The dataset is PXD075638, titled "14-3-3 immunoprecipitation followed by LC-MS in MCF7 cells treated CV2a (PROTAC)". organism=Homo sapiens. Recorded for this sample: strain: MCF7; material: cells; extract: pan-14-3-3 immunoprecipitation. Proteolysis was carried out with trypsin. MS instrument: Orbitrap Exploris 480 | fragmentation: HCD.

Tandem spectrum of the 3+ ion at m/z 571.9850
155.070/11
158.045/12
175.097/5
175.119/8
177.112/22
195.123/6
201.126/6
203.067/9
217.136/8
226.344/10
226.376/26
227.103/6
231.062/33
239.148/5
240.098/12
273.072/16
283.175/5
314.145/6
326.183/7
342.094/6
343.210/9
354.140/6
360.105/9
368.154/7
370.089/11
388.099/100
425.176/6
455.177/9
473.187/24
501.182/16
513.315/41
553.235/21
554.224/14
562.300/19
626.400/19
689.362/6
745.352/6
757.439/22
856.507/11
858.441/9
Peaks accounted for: 175.119 -> y1, 326.183 -> y3-NH3, 343.210 -> y3, 513.315 -> y5, 626.400 -> y6, 745.352 -> b7, 757.439 -> y7, 856.507 -> y8, 858.441 -> b8
Assignment: MTNSPTLIVMIGLPAR, fairly confident, 90%
Formula: C75H132N20O21S2; Precursor mass error: +0.8 ppm; Explained intensity: 22%; Bonds covered: 7 of 15; Cleavage: one end was not made by the enzyme; Residues whose order the peaks leave open: M1-L7, G12-L13, P14-A15